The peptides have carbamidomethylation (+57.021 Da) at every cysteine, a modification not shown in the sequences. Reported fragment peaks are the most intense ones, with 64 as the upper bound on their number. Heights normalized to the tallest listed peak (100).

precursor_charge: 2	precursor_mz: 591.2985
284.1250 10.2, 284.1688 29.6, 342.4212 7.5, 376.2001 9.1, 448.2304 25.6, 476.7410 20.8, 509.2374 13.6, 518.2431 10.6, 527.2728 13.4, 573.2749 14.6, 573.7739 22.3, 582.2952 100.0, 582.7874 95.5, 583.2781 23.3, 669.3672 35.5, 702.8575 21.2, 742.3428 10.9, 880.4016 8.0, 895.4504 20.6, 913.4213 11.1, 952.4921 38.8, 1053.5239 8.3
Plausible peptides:
- QTGPEGQTVHK (near certain, 99%)
Mods: none
Molecular formula: C49H80N16O18
Calculated monoisotopic mass: 1180.5836 Da
Precursor mass error: -1.0 ppm
Backbone bonds with an ion: 6 of 10
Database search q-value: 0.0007
Protein match: Succinate--CoA ligase [ADP-forming] subunit beta (sucC, Q1D6I9)
Taxon: Myxococcus xanthus
Observed mass: 1180.582 Da
Order not fixed by the main ion series: P4-E5, G6-V9
Ion assignments:
284.1250 10.2 <none>, 284.1688 29.6 <y2>, 342.4212 7.5 <none>, 376.2001 9.1 <none>, 448.2304 25.6 <y8^2+>, 476.7410 20.8 <y9^2+>, 509.2374 13.6 <b10-H2O^2+>, 518.2431 10.6 <b10^2+>, 527.2728 13.4 <y10^2+>, 573.2749 14.6 <none>, 573.7739 22.3 <none>, 582.2952 100.0 <p-H2O^2+>, 582.7874 95.5 <p-NH3^2+>, 583.2781 23.3 <none>, 669.3672 35.5 <y6>, 702.8575 21.2 <none>, 742.3428 10.9 <none>, 880.4016 8.0 <b9-H2O>, 895.4504 20.6 <y8>, 913.4213 11.1 <none>, 952.4921 38.8 <y9>, 1053.5239 8.3 <y10>

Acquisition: The biological source of the sample is Myxococcus xanthus DK 1622. The sample: strain: DK1622 background; material: cells. Enzyme: trypsin. The fragmentation method was HCD, and the measurements were made on Orbitrap Exploris 480.